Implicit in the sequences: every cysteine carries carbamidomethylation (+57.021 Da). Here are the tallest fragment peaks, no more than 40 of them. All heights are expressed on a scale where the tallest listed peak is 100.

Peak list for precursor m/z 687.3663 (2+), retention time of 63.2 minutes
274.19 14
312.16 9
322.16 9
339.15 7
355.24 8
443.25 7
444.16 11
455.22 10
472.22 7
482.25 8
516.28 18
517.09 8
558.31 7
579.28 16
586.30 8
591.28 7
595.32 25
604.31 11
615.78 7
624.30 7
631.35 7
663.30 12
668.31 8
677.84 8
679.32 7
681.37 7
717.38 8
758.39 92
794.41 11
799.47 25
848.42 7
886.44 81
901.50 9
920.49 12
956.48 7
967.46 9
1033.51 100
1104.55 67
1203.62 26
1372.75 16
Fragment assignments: 274.19 = y2, 595.32 = y5, 758.39 = y6, 886.44 = y7, 1033.51 = y8, 1104.55 = y9, 1203.62 = y10
Putative peptide: AVVAFQYSSFVR (confidence 0.99)
PTMs: none; Molecular formula: C65H96N16O17; Theoretical neutral mass: 1372.7139 Da; Precursor error: +3.0 ppm; Bonds covered: 7 of 11; Precursor neutral mass: 1372.718 Da; Residues whose order the peaks leave open: A1-V2, S8-F10, V11-R12

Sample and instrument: The sample was prepared from Adineta vaga. Experimental condition: material: whole animal soluble protein extract. The digest was prepared with trypsin. Instrument: timsTOF Pro.